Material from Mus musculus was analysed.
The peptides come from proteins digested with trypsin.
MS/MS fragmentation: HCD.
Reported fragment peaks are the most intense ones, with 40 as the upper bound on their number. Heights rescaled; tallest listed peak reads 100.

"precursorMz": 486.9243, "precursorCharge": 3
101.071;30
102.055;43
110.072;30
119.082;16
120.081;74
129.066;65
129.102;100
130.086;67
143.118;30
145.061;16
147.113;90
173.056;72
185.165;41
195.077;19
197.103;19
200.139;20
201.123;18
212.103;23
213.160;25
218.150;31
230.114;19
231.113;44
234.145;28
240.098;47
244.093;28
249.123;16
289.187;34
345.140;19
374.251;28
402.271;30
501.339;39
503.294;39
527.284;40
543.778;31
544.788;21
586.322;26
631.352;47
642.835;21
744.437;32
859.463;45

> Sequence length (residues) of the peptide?
12 residues in total.

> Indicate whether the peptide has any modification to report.
None to report.

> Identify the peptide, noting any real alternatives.
EQLTQDLQEARK
Certainty: 98%

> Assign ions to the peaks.
imm Q	101.071
a1	102.055
y1-H2O	129.102
y1-NH3	130.086
y1	147.113
a2	230.114
b2-H2O	240.098
internal TQD	345.140
y3	374.251
y4	503.294
y9++	544.788
y5	631.352
y6	744.437
y7	859.463

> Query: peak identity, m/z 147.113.
Ion: y1. m/z: 147.113. Corresponds to the last residue (K), charge 1+.

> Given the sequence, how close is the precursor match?
The error is +2.5 ppm, given a calculated m/z of 486.9231.

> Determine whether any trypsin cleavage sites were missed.
The count is 1, after R11.